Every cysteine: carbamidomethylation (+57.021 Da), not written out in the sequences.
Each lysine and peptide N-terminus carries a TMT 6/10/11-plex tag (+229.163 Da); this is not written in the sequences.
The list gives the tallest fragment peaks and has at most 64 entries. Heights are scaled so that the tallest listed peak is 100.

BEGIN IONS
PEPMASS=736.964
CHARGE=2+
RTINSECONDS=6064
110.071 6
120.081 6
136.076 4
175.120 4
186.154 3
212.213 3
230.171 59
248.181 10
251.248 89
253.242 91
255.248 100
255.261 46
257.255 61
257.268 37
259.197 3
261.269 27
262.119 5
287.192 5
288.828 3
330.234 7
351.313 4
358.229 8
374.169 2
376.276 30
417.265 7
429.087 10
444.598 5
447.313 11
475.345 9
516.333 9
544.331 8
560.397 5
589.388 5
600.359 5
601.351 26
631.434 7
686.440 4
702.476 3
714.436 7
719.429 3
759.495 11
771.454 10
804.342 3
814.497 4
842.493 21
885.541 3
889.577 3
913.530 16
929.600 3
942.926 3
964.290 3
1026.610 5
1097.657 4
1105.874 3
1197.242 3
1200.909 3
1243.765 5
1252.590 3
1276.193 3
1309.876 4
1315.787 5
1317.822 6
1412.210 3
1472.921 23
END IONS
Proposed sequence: GASVGIGAAIAK 99%
Modified residues: only the fixed ones; Theoretical neutral mass: 1471.9128 Da; Backbone bonds with an ion: 10 of 11; Precursor neutral mass: 1471.913 Da; Order not fixed by the main ion series: S3-V4
Interpreted peaks:
mz,ion
230.171,intact tag
259.197,a1
287.192,b1
330.234,a2
358.229,b2
376.276,y1
417.265,a3
447.313,y2
516.333,a4
544.331,b4
560.397,y3
601.351,b5
631.434,y4
686.440,a6
702.476,y5
714.436,b6
759.495,y6
771.454,b7
814.497,a8
842.493,b8
885.541,a9
913.530,b9
929.600,y8
1026.610,b10
1097.657,b11
1472.921,precursor

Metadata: The sample was sourced from Cyprinodon variegatus. Recorded for this sample: run type: fraction series; material: liver; sex: male; TMT mix: 5 ethinyl estradiol 100 ng/L pools and 5 solvent control (DMSO) pools; time: 7 days exposure. Enzyme used for proteolysis: trypsin. MS/MS acquired on LTQ Orbitrap Elite.